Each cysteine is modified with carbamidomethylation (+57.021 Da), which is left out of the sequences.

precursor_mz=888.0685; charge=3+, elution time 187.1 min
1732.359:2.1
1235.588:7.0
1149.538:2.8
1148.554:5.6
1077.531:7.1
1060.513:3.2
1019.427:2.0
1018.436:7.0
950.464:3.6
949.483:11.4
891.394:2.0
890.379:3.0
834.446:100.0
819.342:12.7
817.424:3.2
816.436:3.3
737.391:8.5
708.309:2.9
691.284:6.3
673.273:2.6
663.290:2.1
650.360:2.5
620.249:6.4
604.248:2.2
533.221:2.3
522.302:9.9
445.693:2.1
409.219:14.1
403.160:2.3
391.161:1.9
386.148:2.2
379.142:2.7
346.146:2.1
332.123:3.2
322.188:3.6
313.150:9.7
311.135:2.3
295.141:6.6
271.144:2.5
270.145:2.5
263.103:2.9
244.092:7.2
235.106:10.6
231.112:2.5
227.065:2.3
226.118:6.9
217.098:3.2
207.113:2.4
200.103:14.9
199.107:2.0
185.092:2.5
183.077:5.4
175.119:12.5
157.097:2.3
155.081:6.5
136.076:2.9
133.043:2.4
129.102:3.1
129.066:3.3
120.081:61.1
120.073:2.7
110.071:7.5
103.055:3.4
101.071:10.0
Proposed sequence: SPGACFAQAQFDFSAQDPSQLSFR
Reliability: very strong, 99%
Other candidates: -
Modified residues: only the fixed ones | Mass error: -3.1 ppm | Explained intensity: 86% | Bonds covered: 18 of 23 | Protein's organism: Homo sapiens | Observed mass: 2661.184 Da
Annotated peaks:
1732.359:2.1 [unassigned]
1235.588:7.0 [y11]
1149.538:2.8 [unassigned]
1148.554:5.6 [y10]
1077.531:7.1 [y9]
1060.513:3.2 [y9-17]
1019.427:2.0 [unassigned]
1018.436:7.0 [b10]
950.464:3.6 [unassigned]
949.483:11.4 [y8]
891.394:2.0 [unassigned]
890.379:3.0 [b9]
834.446:100.0 [y7]
819.342:12.7 [b8]
817.424:3.2 [y7-17]
816.436:3.3 [y7-18]
737.391:8.5 [y6]
708.309:2.9 [unassigned]
691.284:6.3 [b7]
673.273:2.6 [b7-18]
663.290:2.1 [a7]
650.360:2.5 [y5]
620.249:6.4 [b6]
604.248:2.2 [unassigned]
533.221:2.3 [internal PGACF]
522.302:9.9 [y4]
445.693:2.1 [unassigned]
409.219:14.1 [y3]
403.160:2.3 [unassigned]
391.161:1.9 [internal QFD]
386.148:2.2 [internal PGAC]
379.142:2.7 [internal ACF]
346.146:2.1 [unassigned]
332.123:3.2 [unassigned]
322.188:3.6 [y2]
313.150:9.7 [b4]
311.135:2.3 [unassigned]
295.141:6.6 [b4-18]
271.144:2.5 [unassigned]
270.145:2.5 [unassigned]
263.103:2.9 [internal FD]
244.092:7.2 [internal QD]
235.106:10.6 [internal FS]
231.112:2.5 [unassigned]
227.065:2.3 [unassigned]
226.118:6.9 [internal PGA]
217.098:3.2 [internal FS-18]
207.113:2.4 [internal FS-28]
200.103:14.9 [internal AQ]
199.107:2.0 [unassigned]
185.092:2.5 [b2]
183.077:5.4 [unassigned]
175.119:12.5 [y1]
157.097:2.3 [a2]
155.081:6.5 [internal PG]
136.076:2.9 [unassigned]
133.043:2.4 [imm C(cam)]
129.102:3.1 [unassigned]
129.066:3.3 [internal GA]
120.081:61.1 [imm F]
120.073:2.7 [unassigned]
110.071:7.5 [unassigned]
103.055:3.4 [unassigned]
101.071:10.0 [imm Q]

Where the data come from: The sample was taken from Homo sapiens. Experimental condition: strain: HUVEC (primary human umbilical vein endothelial cells); material: endothelial cells; treatment: interleukin 1-beta; extract: cytoplasmic fraction; method: Q Exactive, data-dependent acquisition, label-free. The digest was prepared with trypsin. Precursors were fragmented using HCD.